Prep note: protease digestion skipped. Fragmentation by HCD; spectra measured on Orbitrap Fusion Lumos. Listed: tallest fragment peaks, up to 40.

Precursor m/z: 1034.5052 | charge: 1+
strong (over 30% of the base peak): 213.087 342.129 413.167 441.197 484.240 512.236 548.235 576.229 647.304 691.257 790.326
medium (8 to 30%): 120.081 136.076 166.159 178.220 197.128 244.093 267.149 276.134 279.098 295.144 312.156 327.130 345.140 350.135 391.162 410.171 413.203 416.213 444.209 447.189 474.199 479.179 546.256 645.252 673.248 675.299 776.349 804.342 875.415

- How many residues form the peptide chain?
  A total of 9 residues.

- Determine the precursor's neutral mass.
  In daltons, 1033.498, from (m/z − 1.00728) × 1.

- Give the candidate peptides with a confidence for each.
  VPDEAYDLL - 99%

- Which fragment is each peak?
  immonium Y (136.076), b2 (197.128), b3 (312.156), PDE internal (342.129), AYD internal (350.135), PDEA internal (413.167), a4 (413.203), b4 (441.197), DEAY internal (479.179), a5 (484.240), b5 (512.236), PDEAY internal (576.229), a6 (647.304), b6 (675.299), PDEAYD internal (691.257), b7 (790.326)

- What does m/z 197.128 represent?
  The peak at m/z 197.128 is b2: the first 2 residues (VP), charge 1+.